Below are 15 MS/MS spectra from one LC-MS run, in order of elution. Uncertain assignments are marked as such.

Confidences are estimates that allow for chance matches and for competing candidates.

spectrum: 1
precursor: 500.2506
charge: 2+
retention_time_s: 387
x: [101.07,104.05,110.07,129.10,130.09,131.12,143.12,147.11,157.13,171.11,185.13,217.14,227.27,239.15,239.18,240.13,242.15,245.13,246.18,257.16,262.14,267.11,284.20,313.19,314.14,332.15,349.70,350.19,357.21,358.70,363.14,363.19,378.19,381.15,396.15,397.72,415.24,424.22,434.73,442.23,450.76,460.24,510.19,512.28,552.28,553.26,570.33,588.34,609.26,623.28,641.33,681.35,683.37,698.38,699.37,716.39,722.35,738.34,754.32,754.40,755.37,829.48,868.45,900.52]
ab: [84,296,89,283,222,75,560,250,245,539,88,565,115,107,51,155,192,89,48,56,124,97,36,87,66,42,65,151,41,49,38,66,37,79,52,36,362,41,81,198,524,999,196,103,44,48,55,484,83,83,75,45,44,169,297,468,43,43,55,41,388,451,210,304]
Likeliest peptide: MLNEHEVK
Confidence: secure
Not ruled out: none
Precursor mass error: +1.1 ppm; Intensity explained: 29%; Bond coverage: 6 of 7; Residues the ladder does not order: H5-E6
What each peak is:
m/z 104.05: immonium M
m/z 110.07: immonium H
m/z 129.10: y1-H2O
m/z 130.09: y1-NH3
m/z 147.11: y1
m/z 217.14: a2
m/z 245.13: b2
m/z 246.18: y2
m/z 357.21: y3-H2O
m/z 363.14: int NEH-H2O
m/z 378.19: y6++
m/z 381.15: int NEH
m/z 396.15: int EHE
m/z 434.73: y7++
m/z 510.19: int NEHE
m/z 512.28: y4
m/z 641.33: y5
m/z 738.34: y6-NH3
m/z 754.32: b6
m/z 755.37: y6
m/z 868.45: y7
Probably co-isolated: VAIQKPTDK [z=2] - b2 171.11, y2 262.14, b3 284.20, y3 363.19, y4 460.24, y5 588.34, y6 716.39, y7 829.48, y8 900.52

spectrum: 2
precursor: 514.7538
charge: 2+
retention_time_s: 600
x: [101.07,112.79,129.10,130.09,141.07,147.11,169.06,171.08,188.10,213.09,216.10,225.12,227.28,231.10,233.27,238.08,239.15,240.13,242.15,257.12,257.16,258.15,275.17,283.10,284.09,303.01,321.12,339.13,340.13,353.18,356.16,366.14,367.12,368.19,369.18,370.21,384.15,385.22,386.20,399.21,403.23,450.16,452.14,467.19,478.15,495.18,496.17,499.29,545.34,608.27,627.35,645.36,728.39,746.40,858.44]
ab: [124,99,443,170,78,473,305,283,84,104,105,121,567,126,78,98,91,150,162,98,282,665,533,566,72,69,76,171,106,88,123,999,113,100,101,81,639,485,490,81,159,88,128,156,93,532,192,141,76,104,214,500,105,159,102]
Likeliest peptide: (pyro)-QGNTELQQK
Confidence: secure
Not ruled out: none
Precursor mass error: -0.4 ppm; Intensity explained: 76%; Bond coverage: 6 of 8; Residues the ladder does not order: Q1-G2, E5-L6
What each peak is:
m/z 101.07: immonium Q
m/z 129.10: y1-H2O
m/z 130.09: y1-NH3
m/z 141.07: a2
m/z 147.11: y1
m/z 169.06: b2
m/z 188.10: int NT-CO
m/z 213.09: int TE-H2O
m/z 216.10: int NT
m/z 231.10: int TE
m/z 242.15: int LQ
m/z 257.12: int QQ
m/z 257.16: y2-H2O
m/z 258.15: y2-NH3
m/z 275.17: y2
m/z 283.10: b3
m/z 356.16: a4
m/z 366.14: b4-H2O
m/z 367.12: b4-NH3
m/z 370.21: int LQQ
m/z 384.15: b4
m/z 385.22: y3-H2O
m/z 386.20: y3-NH3
m/z 403.23: y3
m/z 495.18: b5-H2O
m/z 496.17: b5-NH3
m/z 499.29: y4-NH3
m/z 608.27: b6-H2O
m/z 627.35: y5-H2O
m/z 645.36: y5
m/z 728.39: y6-H2O
m/z 746.40: y6

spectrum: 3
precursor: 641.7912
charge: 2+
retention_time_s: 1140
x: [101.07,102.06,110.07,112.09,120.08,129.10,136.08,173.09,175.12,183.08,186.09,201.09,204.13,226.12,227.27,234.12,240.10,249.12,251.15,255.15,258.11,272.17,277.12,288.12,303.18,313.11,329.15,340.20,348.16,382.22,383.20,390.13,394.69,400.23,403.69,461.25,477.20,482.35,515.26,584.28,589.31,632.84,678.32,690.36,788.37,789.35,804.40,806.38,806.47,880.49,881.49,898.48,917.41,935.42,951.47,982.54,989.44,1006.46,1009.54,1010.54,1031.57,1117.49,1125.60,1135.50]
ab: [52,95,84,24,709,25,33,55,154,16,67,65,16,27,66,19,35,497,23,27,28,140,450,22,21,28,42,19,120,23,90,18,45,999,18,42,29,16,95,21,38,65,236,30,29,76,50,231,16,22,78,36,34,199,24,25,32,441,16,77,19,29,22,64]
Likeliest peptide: FEAEQYDPQR
Confidence: secure
Not ruled out: none
Precursor mass error: +4.1 ppm; Intensity explained: 82%; Bond coverage: 9 of 9; Residues the ladder does not order: none
What each peak is:
m/z 101.07: immonium Q
m/z 102.06: immonium E
m/z 112.09: immonium R-NH3
m/z 120.08: immonium F
m/z 136.08: immonium Y
m/z 173.09: int EA-CO
m/z 175.12: y1
m/z 183.08: int EA-H2O
m/z 201.09: int EA
m/z 226.12: int PQ
m/z 240.10: int EQ-H2O
m/z 249.12: a2
m/z 258.11: int EQ
m/z 277.12: b2
m/z 303.18: y2
m/z 329.15: int AEQ
m/z 348.16: b3
m/z 382.22: y3-H2O
m/z 383.20: y3-NH3
m/z 394.69: y6-H2O++
m/z 400.23: y3
m/z 403.69: y6++
m/z 477.20: b4
m/z 515.26: y4
m/z 678.32: y5
m/z 788.37: y6-H2O
m/z 789.35: y6-NH3
m/z 806.38: y6
m/z 917.41: y7-H2O
m/z 935.42: y7
m/z 989.44: y8-NH3
m/z 1006.46: y8
m/z 1117.49: y9-H2O
m/z 1135.50: y9

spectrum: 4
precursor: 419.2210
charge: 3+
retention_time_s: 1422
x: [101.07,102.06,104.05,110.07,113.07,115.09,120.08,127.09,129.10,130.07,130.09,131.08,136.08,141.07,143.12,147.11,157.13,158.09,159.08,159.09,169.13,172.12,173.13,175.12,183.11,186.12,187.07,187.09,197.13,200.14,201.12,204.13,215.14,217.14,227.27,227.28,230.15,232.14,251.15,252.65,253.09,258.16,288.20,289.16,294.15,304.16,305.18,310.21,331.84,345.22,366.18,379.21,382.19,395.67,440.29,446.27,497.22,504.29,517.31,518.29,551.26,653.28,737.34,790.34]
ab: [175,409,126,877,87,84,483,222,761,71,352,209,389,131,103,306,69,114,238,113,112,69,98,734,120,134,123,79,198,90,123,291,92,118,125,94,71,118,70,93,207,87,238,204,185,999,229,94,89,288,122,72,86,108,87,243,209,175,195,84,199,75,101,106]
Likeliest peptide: MIHDLEATGIR
Confidence: uncertain
Not ruled out: MLHDLEATGIR (uncertain)
What each peak is (first sequence):
m/z 102.06: immonium E
m/z 104.05: immonium M
m/z 110.07: immonium H
m/z 158.09: y1-NH3
m/z 175.12: y1
m/z 217.14: a2
m/z 288.20: y2
m/z 345.22: y3
m/z 366.18: int IHD
m/z 382.19: b3
m/z 446.27: y4
m/z 497.22: b4
m/z 517.31: y5

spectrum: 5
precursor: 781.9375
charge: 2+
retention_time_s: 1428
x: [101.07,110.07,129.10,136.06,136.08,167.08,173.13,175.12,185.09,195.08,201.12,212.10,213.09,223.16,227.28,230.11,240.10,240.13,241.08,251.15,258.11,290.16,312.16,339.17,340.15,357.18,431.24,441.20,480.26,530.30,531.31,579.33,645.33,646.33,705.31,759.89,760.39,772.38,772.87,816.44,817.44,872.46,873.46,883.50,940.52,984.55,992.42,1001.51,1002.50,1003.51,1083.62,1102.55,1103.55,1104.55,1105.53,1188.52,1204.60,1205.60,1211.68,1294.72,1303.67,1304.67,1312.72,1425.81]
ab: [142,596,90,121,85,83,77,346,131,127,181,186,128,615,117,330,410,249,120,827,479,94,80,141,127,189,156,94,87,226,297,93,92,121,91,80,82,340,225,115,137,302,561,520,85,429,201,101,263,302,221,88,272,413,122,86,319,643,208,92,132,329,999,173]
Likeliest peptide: HLTQVTPAGQEIIR
Confidence: secure
Not ruled out: none
Precursor mass error: +1.8 ppm; Intensity explained: 35%; Bond coverage: 7 of 13; Residues the ladder does not order: P7-I13
What each peak is:
m/z 101.07: immonium Q
m/z 110.07: immonium H
m/z 175.12: y1
m/z 223.16: a2
m/z 251.15: b2
m/z 480.26: b4
m/z 579.33: b5
m/z 883.50: y8
m/z 984.55: y9
m/z 1083.62: y10
m/z 1211.68: y11
m/z 1294.72: y12-H2O
m/z 1312.72: y12
m/z 1425.81: y13
Probably co-isolated: QEVTTEGGLDVAGQR [z=2] - b2 258.11, b3 357.18, y4 431.24, y5 530.30, y6 645.33, y9 872.46, y10 1001.51, y11 1102.55

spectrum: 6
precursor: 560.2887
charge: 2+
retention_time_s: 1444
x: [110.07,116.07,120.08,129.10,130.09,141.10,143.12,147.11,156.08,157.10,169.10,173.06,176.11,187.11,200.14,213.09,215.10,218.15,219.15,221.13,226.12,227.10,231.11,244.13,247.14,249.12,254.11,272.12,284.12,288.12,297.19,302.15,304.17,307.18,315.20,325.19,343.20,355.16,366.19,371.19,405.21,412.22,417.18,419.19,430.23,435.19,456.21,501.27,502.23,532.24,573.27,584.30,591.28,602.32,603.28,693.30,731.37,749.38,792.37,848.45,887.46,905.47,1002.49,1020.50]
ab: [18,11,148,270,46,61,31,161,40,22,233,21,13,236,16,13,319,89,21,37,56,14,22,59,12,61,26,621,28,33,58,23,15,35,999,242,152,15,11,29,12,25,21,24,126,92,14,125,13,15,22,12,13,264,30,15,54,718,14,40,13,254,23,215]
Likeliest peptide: VDGVFTADPAK
Confidence: secure
Not ruled out: none
Precursor mass error: +1.8 ppm; Intensity explained: 90%; Bond coverage: 10 of 10; Residues the ladder does not order: none
What each peak is:
m/z 120.08: immonium F
m/z 129.10: y1-H2O
m/z 130.09: y1-NH3
m/z 141.10: int PA-CO
m/z 147.11: y1
m/z 157.10: int GV
m/z 169.10: int PA
m/z 173.06: int DG
m/z 187.11: a2
m/z 200.14: y2-H2O
m/z 213.09: int DP
m/z 215.10: b2
m/z 218.15: y2
m/z 219.15: int VF-CO
m/z 221.13: int FT-CO
m/z 231.11: int FT-H2O
m/z 244.13: a3
m/z 247.14: int VF
m/z 249.12: int FT
m/z 254.11: b3-H2O
m/z 272.12: b3
m/z 284.12: int ADP
m/z 288.12: int TAD
m/z 297.19: y3-H2O
m/z 304.17: int GVF
m/z 315.20: y3
m/z 343.20: a4
m/z 355.16: int ADPA
m/z 366.19: y7-H2O++
m/z 371.19: b4
m/z 405.21: int GVFT
m/z 412.22: y4-H2O
m/z 419.19: int DGVF
m/z 430.23: y4
m/z 435.19: int FTAD
m/z 501.27: y5
m/z 584.30: y6-H2O
m/z 602.32: y6
m/z 731.37: y7-H2O
m/z 749.38: y7
m/z 848.45: y8
m/z 887.46: y9-H2O
m/z 905.47: y9
m/z 1002.49: y10-H2O
m/z 1020.50: y10

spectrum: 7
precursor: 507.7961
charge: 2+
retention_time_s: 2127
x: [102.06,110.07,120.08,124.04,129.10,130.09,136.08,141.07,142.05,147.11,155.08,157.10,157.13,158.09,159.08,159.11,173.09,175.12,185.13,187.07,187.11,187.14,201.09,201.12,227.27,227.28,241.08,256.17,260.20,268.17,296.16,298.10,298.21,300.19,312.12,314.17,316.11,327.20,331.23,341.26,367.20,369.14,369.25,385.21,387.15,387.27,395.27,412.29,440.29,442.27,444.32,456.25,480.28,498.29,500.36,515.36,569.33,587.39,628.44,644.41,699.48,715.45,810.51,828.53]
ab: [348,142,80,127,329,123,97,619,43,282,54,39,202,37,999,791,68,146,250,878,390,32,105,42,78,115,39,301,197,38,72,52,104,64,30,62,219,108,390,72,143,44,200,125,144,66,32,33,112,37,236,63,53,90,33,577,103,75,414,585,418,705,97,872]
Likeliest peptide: GEEAIALALK
Confidence: secure
Not ruled out: none
Precursor mass error: +1.9 ppm; Intensity explained: 60%; Bond coverage: 8 of 9; Residues the ladder does not order: G1-E2
What each peak is:
m/z 102.06: immonium E
m/z 129.10: y1-H2O
m/z 130.09: y1-NH3
m/z 147.11: y1
m/z 157.13: int AI-CO
m/z 159.08: a2
m/z 173.09: int EA-CO
m/z 185.13: int AI
m/z 187.07: b2
m/z 201.09: int EA
m/z 256.17: int AIA
m/z 260.20: y2
m/z 296.16: int EAI-H2O
m/z 298.10: b3-H2O
m/z 298.21: int IAL
m/z 314.17: int EAI
m/z 316.11: b3
m/z 331.23: y3
m/z 369.14: b4-H2O
m/z 369.25: int AIAL
m/z 385.21: int EAIA
m/z 387.15: b4
m/z 444.32: y4
m/z 515.36: y5
m/z 628.44: y6
m/z 699.48: y7
m/z 810.51: y8-H2O
m/z 828.53: y8

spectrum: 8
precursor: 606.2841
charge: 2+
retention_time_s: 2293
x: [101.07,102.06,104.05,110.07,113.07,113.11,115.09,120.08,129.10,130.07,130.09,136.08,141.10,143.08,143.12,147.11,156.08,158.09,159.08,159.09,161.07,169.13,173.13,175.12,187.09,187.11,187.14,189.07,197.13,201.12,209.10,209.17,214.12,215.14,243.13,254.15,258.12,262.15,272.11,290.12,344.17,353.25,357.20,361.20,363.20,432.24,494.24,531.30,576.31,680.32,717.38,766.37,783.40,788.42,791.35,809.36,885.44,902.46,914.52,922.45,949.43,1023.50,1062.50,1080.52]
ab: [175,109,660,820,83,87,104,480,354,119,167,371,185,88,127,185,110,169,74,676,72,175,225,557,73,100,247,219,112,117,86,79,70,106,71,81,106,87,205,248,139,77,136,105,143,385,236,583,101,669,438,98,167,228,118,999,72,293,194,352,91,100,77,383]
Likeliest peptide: MGTIEWMSTR
Confidence: secure
Not ruled out: none
Precursor mass error: +5.1 ppm; Intensity explained: 46%; Bond coverage: 8 of 9; Residues the ladder does not order: S8-T9
What each peak is:
m/z 102.06: immonium E
m/z 104.05: immonium M
m/z 158.09: y1-NH3
m/z 159.08: int GT
m/z 159.09: immonium W
m/z 161.07: a2
m/z 175.12: y1
m/z 187.14: int TI-CO
m/z 189.07: b2
m/z 197.13: int TI-H2O
m/z 215.14: int TI
m/z 243.13: int IE
m/z 272.11: b3-H2O
m/z 290.12: b3
m/z 363.20: y3
m/z 494.24: y4
m/z 680.32: y5
m/z 791.35: y6-H2O
m/z 809.36: y6
m/z 922.45: y7
m/z 1023.50: y8
m/z 1062.50: y9-H2O
m/z 1080.52: y9

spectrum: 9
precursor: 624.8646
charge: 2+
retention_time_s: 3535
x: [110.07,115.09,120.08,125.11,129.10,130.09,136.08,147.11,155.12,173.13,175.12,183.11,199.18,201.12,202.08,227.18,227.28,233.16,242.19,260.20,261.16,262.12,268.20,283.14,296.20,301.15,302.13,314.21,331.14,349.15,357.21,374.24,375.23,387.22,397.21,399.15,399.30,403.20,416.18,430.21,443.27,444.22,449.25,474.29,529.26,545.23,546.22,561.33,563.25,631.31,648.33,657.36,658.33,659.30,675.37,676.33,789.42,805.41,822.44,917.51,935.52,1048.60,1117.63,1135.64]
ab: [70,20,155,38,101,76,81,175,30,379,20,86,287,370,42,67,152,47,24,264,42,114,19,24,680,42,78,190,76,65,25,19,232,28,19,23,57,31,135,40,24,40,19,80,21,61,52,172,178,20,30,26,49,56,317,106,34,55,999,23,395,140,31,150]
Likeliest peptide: LSLIFNSVDIK
Confidence: secure
Not ruled out: none
Precursor mass error: +1.7 ppm; Intensity explained: 82%; Bond coverage: 10 of 10; Residues the ladder does not order: none
What each peak is:
m/z 120.08: immonium F
m/z 129.10: y1-H2O
m/z 130.09: y1-NH3
m/z 147.11: y1
m/z 173.13: a2
m/z 183.11: b2-H2O
m/z 199.18: int LI-CO
m/z 201.12: b2
m/z 202.08: int NS
m/z 227.18: int LI
m/z 233.16: int IF-CO
m/z 242.19: y2-H2O
m/z 260.20: y2
m/z 261.16: int IF
m/z 262.12: int FN
m/z 283.14: int NSV-H2O
m/z 296.20: b3-H2O
m/z 301.15: int NSV
m/z 302.13: int SVD
m/z 314.21: b3
m/z 331.14: int FNS-H2O
m/z 349.15: int FNS
m/z 357.21: y3-H2O
m/z 374.24: int LIF
m/z 375.23: y3
m/z 416.18: int NSVD
m/z 474.29: y4
m/z 561.33: y5
m/z 657.36: y6-H2O
m/z 675.37: y6
m/z 805.41: y7-NH3
m/z 822.44: y7
m/z 917.51: y8-H2O
m/z 935.52: y8
m/z 1048.60: y9
m/z 1117.63: y10-H2O
m/z 1135.64: y10

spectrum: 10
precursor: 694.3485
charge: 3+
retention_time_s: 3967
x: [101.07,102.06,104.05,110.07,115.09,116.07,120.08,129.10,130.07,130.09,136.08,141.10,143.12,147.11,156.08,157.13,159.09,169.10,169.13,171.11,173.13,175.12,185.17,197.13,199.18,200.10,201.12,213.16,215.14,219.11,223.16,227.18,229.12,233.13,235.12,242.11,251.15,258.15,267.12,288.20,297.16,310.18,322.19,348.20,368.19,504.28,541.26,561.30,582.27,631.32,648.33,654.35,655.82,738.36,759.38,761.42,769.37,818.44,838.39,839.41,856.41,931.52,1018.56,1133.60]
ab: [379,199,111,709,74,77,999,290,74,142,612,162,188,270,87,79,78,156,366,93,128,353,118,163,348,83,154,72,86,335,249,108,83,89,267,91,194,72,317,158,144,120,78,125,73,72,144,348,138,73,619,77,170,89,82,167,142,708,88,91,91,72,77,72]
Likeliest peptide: YMPGSLGELDSLGLSGSEIR
Confidence: secure
Not ruled out: none
Precursor mass error: +4.3 ppm; Intensity explained: 33%; Bond coverage: 9 of 19; Residues the ladder does not order: Y1-D10, S17-E18
What each peak is:
m/z 102.06: immonium E
m/z 104.05: immonium M
m/z 136.08: immonium Y
m/z 175.12: y1
m/z 242.11: int PGS
m/z 258.15: int GSL
m/z 267.12: a2
m/z 288.20: y2
m/z 504.28: y4
m/z 541.26: int PGSLGE
m/z 561.30: y5
m/z 648.33: y6
m/z 761.42: y7
m/z 818.44: y8
m/z 931.52: y9
m/z 1018.56: y10

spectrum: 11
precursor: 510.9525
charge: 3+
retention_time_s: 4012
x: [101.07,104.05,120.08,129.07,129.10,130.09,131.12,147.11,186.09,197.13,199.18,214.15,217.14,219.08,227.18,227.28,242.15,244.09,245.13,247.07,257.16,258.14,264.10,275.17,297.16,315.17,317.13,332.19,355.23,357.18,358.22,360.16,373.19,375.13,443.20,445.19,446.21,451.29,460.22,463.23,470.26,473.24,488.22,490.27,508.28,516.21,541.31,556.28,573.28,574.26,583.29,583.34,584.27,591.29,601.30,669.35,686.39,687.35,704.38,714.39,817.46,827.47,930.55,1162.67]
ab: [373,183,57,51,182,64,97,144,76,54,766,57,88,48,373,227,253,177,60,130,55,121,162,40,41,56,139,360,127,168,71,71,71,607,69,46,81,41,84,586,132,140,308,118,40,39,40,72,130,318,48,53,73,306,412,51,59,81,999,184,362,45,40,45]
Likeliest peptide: LIMDQIILQMGQK
Confidence: secure
Not ruled out: none
Precursor mass error: +3.1 ppm; Intensity explained: 86%; Bond coverage: 11 of 12; Residues the ladder does not order: none
What each peak is:
m/z 101.07: immonium Q
m/z 104.05: immonium M
m/z 129.10: y1-H2O
m/z 130.09: y1-NH3
m/z 147.11: y1
m/z 186.09: int GQ
m/z 199.18: a2
m/z 214.15: int QI-CO
m/z 217.14: int IM-CO
m/z 219.08: int MD-CO
m/z 227.18: b2
m/z 242.15: int QI
m/z 244.09: int DQ
m/z 245.13: int IM
m/z 247.07: int MD
m/z 257.16: y2-H2O
m/z 258.14: y2-NH3
m/z 275.17: y2
m/z 315.17: y3-NH3
m/z 317.13: int QMG
m/z 332.19: y3
m/z 355.23: int QII
m/z 357.18: int DQI
m/z 358.22: b3
m/z 360.16: int IMD
m/z 373.19: int LQM
m/z 375.13: int MDQ
m/z 445.19: int QMGQ
m/z 446.21: y4-NH3
m/z 463.23: y4
m/z 470.26: int DQII
m/z 473.24: b4
m/z 488.22: int IMDQ
m/z 574.26: y5-NH3
m/z 583.29: b5-H2O
m/z 584.27: b5-NH3
m/z 591.29: y5
m/z 601.30: b5
m/z 686.39: a6
m/z 687.35: y6-NH3
m/z 704.38: y6
m/z 714.39: b6
m/z 817.46: y7
m/z 827.47: b7
m/z 930.55: y8

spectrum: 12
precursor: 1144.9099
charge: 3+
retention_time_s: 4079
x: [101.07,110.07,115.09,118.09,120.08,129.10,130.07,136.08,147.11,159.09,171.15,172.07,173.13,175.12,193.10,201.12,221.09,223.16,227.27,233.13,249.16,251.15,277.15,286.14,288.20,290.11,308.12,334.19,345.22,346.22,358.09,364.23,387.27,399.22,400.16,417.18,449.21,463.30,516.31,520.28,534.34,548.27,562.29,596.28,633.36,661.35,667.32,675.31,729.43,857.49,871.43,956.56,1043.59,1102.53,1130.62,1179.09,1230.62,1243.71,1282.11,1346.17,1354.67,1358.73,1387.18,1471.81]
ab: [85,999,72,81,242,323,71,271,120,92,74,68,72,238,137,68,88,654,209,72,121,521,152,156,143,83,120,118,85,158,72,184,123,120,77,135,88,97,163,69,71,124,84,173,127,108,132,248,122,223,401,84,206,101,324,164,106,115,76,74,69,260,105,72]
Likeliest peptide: LYVDGIPATM(ox)PDGQGQTSNIDLSSVQNVEVLR
Confidence: probable
Not ruled out: none
Precursor mass error: +5.8 ppm; Intensity explained: 33%; Bond coverage: 15 of 31; Residues the ladder does not order: L1-Y2, V3-G5, P7-N19, N27-V28
What each peak is:
m/z 101.07: immonium Q
m/z 136.08: immonium Y
m/z 175.12: y1
m/z 249.16: a2
m/z 277.15: b2
m/z 286.14: int DGI
m/z 288.20: y2
m/z 387.27: y3
m/z 417.18: int PATM(ox)
m/z 516.31: y4
m/z 520.28: a5
m/z 548.27: b5
m/z 633.36: a6
m/z 661.35: b6
m/z 729.43: y6
m/z 857.49: y7
m/z 956.56: y8
m/z 1043.59: y9
m/z 1130.62: y10
m/z 1243.71: y11
m/z 1358.73: y12
m/z 1471.81: y13

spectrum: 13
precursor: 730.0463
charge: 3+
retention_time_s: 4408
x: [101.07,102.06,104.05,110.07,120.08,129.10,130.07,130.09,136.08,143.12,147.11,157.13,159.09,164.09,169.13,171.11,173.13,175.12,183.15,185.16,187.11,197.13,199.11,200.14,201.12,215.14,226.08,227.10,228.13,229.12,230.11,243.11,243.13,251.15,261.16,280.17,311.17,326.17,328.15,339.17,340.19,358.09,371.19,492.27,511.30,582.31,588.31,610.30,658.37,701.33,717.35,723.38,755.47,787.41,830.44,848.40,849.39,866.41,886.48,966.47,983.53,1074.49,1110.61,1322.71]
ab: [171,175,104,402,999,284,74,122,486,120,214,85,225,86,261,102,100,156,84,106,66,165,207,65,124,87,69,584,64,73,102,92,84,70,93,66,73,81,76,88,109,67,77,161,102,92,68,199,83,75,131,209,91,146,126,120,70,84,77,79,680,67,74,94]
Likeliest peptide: QNLESFFPEIPVEFHINK
Confidence: probable
Not ruled out: none
Precursor mass error: +7.8 ppm; Intensity explained: 70%; Bond coverage: 9 of 17; Residues the ladder does not order: Q1-N2, L3-F7, P8-I10, H15-I16
What each peak is:
m/z 101.07: a1
m/z 102.06: immonium E
m/z 110.07: immonium H
m/z 120.08: immonium F
m/z 129.10: y1-H2O
m/z 130.09: y1-NH3
m/z 147.11: y1
m/z 169.13: int PV-CO
m/z 197.13: int PV
m/z 199.11: int PE-CO
m/z 200.14: int NL-CO
m/z 201.12: int VE-CO
m/z 215.14: int LE-CO
m/z 226.08: b2-NH3
m/z 227.10: int PE
m/z 228.13: int NL
m/z 229.12: int VE
m/z 243.11: b2
m/z 243.13: int LE
m/z 251.15: int HI
m/z 261.16: y2
m/z 326.17: int PVE
m/z 339.17: b3-NH3
m/z 340.19: int PEI
m/z 492.27: y8++
m/z 511.30: y4
m/z 610.30: int PVEFH
m/z 658.37: y5
m/z 701.33: b6-H2O
m/z 723.38: int PVEFHI
m/z 787.41: y6
m/z 848.40: b7-H2O
m/z 849.39: b7-NH3
m/z 866.41: b7
m/z 886.48: y7
m/z 983.53: y8
m/z 1074.49: b9-H2O
m/z 1322.71: y11

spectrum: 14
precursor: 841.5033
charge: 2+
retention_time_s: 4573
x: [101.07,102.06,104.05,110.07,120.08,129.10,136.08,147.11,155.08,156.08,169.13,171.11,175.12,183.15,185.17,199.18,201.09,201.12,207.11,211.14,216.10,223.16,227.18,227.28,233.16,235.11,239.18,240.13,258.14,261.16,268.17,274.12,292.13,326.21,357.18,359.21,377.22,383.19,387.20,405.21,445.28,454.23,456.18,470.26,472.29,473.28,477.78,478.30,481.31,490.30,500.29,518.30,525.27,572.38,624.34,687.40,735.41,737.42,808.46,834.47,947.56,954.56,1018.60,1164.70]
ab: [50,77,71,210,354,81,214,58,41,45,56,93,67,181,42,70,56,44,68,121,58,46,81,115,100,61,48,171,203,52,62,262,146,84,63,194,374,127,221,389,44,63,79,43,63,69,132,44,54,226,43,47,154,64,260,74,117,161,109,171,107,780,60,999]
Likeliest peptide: IGSFIPIPGIDAAVLAK
Confidence: secure
Not ruled out: none
Precursor mass error: +6.3 ppm; Intensity explained: 67%; Bond coverage: 8 of 16; Residues the ladder does not order: I1-G2, P6-I7, P8-I10, A12-A16
What each peak is:
m/z 120.08: immonium F
m/z 129.10: y1-H2O
m/z 147.11: y1
m/z 155.08: int PG
m/z 171.11: b2
m/z 183.15: int IP-CO
m/z 201.12: y2-NH3
m/z 207.11: int SF-CO
m/z 211.14: int IP
m/z 233.16: int FI-CO
m/z 235.11: int SF
m/z 240.13: b3-H2O
m/z 258.14: b3
m/z 261.16: int FI
m/z 268.17: int IPG
m/z 274.12: int GSF-H2O
m/z 292.13: int GSF
m/z 357.18: int GIDA
m/z 377.22: a4
m/z 383.19: int PGID
m/z 387.20: b4-H2O
m/z 405.21: b4
m/z 454.23: int PGIDA
m/z 477.78: y10++
m/z 478.30: int PIPGI
m/z 490.30: a5
m/z 500.29: b5-H2O
m/z 518.30: b5
m/z 525.27: int PGIDAA
m/z 572.38: y6
m/z 687.40: y7
m/z 954.56: y10
m/z 1164.70: y12

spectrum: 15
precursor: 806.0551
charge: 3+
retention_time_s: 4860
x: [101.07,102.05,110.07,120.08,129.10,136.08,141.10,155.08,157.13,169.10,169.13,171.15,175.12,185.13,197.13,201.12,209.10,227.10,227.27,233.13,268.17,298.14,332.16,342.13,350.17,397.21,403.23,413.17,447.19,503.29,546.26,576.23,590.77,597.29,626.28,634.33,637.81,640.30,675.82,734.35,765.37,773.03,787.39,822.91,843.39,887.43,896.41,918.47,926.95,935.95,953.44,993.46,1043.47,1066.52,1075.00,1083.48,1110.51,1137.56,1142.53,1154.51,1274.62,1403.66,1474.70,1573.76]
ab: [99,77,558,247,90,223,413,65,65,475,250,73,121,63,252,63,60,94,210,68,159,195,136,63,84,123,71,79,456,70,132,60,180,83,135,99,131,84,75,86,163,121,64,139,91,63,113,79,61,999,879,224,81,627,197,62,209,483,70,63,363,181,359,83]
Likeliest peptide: VPAYDPEAVAEHAIGMMMTLNR
Confidence: secure
Not ruled out: none
Precursor mass error: +2.1 ppm; Intensity explained: 85%; Bond coverage: 19 of 21; Residues the ladder does not order: T19-N21
What each peak is:
m/z 102.05: immonium E
m/z 110.07: immonium H
m/z 136.08: immonium Y
m/z 141.10: int PA-CO
m/z 157.13: int AI-CO
m/z 169.10: int PA
m/z 169.13: a2
m/z 175.12: y1
m/z 185.13: int AI
m/z 197.13: b2
m/z 209.10: int HA
m/z 227.10: int PE
m/z 268.17: b3
m/z 298.14: int PEA
m/z 332.16: int PAY
m/z 342.13: int DPE
m/z 397.21: int PEAV
m/z 413.17: int DPEA
m/z 447.19: int PAYD
m/z 503.29: y4
m/z 546.26: b5
m/z 597.29: int PEAVAE
m/z 634.33: y5
m/z 637.81: y11++
m/z 640.30: b12++
m/z 675.82: b13++
m/z 765.37: y6
m/z 773.03: y21+++
m/z 787.39: y14++
m/z 822.91: y15++
m/z 843.39: b8
m/z 887.43: y16++
m/z 896.41: y7
m/z 926.95: y17-H2O++
m/z 935.95: y17++
m/z 953.44: y8
m/z 993.46: y18++
m/z 1066.52: y9
m/z 1075.00: y19++
m/z 1110.51: y20++
m/z 1137.56: y10
m/z 1142.53: b11
m/z 1274.62: y11
m/z 1403.66: y12
m/z 1474.70: y13
m/z 1573.76: y14

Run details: The digest was prepared with trypsin. Peptides were fragmented with HCD.